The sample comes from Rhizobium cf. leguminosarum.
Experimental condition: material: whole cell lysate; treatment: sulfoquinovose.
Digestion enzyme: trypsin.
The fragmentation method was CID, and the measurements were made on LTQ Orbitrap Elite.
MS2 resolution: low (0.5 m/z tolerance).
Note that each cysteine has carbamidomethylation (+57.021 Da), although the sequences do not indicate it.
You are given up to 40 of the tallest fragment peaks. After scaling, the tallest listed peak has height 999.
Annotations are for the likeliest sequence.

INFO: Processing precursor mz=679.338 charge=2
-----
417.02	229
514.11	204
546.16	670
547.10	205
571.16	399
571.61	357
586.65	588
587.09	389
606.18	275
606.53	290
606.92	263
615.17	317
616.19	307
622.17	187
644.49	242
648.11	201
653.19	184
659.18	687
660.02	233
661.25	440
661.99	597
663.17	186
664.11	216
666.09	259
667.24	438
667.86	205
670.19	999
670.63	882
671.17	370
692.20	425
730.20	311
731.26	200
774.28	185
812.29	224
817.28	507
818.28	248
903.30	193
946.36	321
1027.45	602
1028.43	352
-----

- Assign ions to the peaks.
  670.19 parent-H2O 2+; 659.18 y(6); 546.16 y(5); 1027.45 y(10); 817.28 y(8); 571.16 y(11) 2+; 1028.43 y(10) isotope; 730.20 y(7); 818.28 y(8) isotope; 660.02 y(6) isotope; 417.02 y(4); 812.29 b(8); 547.10 y(5) isotope; 514.11 y(10) 2+

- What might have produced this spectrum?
  1) TDNPLSAIENGAR | very high

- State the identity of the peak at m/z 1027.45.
  You are looking at y(10) at m/z 1027.45, which corresponds to the last 10 residues (PLSAIENGAR), charge 1+.

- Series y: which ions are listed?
  y4, y5, y6, y7, y8, y10 and y11.

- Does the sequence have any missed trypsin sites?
  Missed cleavages: none.

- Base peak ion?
  The peak at m/z 670.19 is assigned to parent-H2O 2+, which represents the whole peptide after loss of water.